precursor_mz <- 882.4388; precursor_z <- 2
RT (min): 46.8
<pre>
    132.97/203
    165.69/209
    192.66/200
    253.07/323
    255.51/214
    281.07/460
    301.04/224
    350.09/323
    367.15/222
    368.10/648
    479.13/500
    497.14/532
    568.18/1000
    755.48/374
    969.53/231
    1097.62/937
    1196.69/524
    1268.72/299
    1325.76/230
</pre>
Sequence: C(+39.99)HSEAVNVELERPLK - tentative
Precursor neutral mass: 1762.863 Da
Matched peaks: 755.48 y6 | 1097.62 y9 | 1196.69 y10 | 281.07 b2 | 368.10 b3 | 497.14 b4 | 568.18 b5 | 350.09 b3-H2O | 479.13 b4-H2O | 253.07 a2

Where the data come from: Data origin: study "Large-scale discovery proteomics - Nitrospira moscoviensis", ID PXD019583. This sample is of Nitrospira moscoviensis origin. Sample details: run type: fraction series; strain: M-1; genome: NZ_CP011801.1; material: cells; medium: NOB mineral salts medium with nitrite; setting: membrane bioreactor, steady state; extract: soluble protein fraction, high pH reversed-phase fractionated; fraction: high pH fraction 3. Peptides were generated by digestion with trypsin. Mass spectrometer: Q Exactive.